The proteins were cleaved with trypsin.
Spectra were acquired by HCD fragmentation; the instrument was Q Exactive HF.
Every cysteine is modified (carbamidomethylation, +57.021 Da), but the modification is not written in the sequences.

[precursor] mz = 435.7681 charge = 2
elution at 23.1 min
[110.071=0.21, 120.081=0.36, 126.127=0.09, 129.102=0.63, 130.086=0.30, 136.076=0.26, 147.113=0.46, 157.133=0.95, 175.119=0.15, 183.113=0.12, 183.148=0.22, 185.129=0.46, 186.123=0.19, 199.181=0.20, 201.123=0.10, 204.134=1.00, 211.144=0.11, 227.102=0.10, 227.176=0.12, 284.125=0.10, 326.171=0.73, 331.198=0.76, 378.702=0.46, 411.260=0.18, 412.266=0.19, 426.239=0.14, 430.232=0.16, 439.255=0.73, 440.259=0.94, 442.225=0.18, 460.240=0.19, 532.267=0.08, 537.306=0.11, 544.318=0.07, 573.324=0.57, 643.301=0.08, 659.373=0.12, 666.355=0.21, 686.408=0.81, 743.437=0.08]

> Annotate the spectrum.
147.113 -> y1; 331.198 -> y3; 460.240 -> y4; 573.324 -> y5; 686.408 -> y6; 185.129 -> b2; 129.102 -> y1-H2O; 130.086 -> y1-NH3; 442.225 -> y4-H2O; 157.133 -> a2

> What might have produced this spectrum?
ALIIEPSK
P(correct): 99%
Not ruled out: none close

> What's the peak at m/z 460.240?
Assignment for m/z 460.240: y4, i.e. the last 4 residues (EPSK), charge 1+.